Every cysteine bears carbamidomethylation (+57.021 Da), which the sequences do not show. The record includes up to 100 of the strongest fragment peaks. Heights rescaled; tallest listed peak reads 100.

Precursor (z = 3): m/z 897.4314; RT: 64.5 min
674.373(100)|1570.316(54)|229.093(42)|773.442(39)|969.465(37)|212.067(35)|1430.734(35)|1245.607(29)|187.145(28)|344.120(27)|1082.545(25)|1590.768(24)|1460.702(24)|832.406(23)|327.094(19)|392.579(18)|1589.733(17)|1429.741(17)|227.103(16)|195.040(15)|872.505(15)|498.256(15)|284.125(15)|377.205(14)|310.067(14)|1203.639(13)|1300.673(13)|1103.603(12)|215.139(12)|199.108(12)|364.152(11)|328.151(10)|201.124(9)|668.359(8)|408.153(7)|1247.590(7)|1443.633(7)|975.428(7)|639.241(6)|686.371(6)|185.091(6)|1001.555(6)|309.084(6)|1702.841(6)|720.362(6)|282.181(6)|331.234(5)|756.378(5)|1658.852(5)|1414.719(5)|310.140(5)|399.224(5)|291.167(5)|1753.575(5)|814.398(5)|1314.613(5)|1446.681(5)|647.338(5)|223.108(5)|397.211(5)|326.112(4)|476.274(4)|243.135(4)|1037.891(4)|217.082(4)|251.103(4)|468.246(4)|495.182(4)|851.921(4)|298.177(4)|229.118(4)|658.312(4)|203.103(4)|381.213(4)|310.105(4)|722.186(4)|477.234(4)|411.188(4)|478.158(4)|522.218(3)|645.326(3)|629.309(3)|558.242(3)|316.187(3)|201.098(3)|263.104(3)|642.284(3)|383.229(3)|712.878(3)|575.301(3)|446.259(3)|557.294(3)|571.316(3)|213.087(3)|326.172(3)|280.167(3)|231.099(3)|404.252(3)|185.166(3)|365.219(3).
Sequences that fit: {"NNDPALTNFIESQYLHEQEDAIK as its M+1 isotope": "likely", "NNDPALTDFIESQYLHEQEDAIK": "unlikely"}
Neutral mass: 2689.272 Da (M+1 peak)
Fragment matches for the first candidate: 201.098 -> a2+, 212.067 -> b2-NH3+, 229.093 -> b2+, 282.181 -> internal PAL, 284.125 -> internal DPA, 326.112 -> b3-H2O+, 327.094 -> b3-NH3+, 331.234 -> y3+, 344.120 -> b3+, 383.229 -> internal PALT, 397.211 -> internal DPAL, 446.259 -> y4+, 477.234 -> internal FIES, 495.182 -> b5-NH3+, 557.294 -> y5-H2O+, 575.301 -> y5+, 814.398 -> y7-H2O+, 832.406 -> y7+, 851.921 -> y14++, 969.465 -> y8+, 1082.545 -> y9+, 1245.607 -> y10+, 1460.702 -> y12+, 1589.733 -> y13+, 1702.841 -> y14+
Likely also present: TITTSTVVDIEVPETTEVVPTVTEK, charge 3, m/z 896.81; its peaks: 215.139 -> b2+, 316.187 -> b3+, 377.205 -> y3+, 476.274 -> y4+, 674.373 -> y6+, 773.442 -> y7+, 872.505 -> y8+, 1001.555 -> y9+, 1429.741 -> y13+

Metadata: Species sampled: Schistosoma mansoni. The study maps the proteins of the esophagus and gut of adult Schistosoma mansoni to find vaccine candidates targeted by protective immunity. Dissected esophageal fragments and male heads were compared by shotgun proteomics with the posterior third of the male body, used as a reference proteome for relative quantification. Recorded for this sample: material: esophageal fragment; time: adult, 45 days after mouse infection. The peptides come from proteins digested with trypsin.